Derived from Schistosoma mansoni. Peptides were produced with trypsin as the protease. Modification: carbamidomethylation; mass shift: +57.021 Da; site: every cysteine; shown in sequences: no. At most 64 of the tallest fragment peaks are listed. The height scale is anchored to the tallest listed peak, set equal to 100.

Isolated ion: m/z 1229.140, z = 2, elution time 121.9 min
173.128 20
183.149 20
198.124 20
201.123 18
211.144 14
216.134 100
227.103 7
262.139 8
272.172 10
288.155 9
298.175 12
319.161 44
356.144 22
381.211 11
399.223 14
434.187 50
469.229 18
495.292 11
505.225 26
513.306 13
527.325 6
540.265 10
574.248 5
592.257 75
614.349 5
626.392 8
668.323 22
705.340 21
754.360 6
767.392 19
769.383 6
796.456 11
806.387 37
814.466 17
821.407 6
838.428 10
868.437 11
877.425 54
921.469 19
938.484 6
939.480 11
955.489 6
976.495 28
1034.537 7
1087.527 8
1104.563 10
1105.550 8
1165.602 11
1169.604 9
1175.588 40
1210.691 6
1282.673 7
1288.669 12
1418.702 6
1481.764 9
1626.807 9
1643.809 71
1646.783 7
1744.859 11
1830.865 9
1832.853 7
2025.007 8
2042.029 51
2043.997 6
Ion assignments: 262.139 y2, 319.161 y3, 434.187 y4, 505.225 y5, 592.257 y6, 705.340 y7, 806.387 y8, 877.425 y9, 976.495 y10, 1175.588 y12, 1288.669 y13, 1643.809 y16, 1744.859 y17, 2042.029 y20, 201.123 b2, 288.155 b3, 513.306 b5, 626.392 b6, 814.466 b8, 1169.604 b11, 574.248 y6-H2O, 1087.527 y11-NH3, 2025.007 y20-NH3, 399.223 b4-NH3, 495.292 b5-H2O, 796.456 b8-H2O, 173.128 a2, 183.149 int. PI-CO, 198.124 int. SK-H2O, 211.144 int. PI, 216.134 int. SK, 227.103 int. PE, 298.175 int. PIS, 356.144 int. PEE, 469.229 int. PEEI, 540.265 int. PEEIA, 668.323 int. PEEIAQ
Likeliest peptide: SLSKPISTPEEIAQVATISAN[Deamidated]GDK, probability 0.99
Modified residues: deamidation on N21; Molecular formula: C105H177N27O40; Neutral mass: 2456.265 Da; Order not fixed by the main ion series: S1-L2, P9-E11, A13-Q14, D23-K24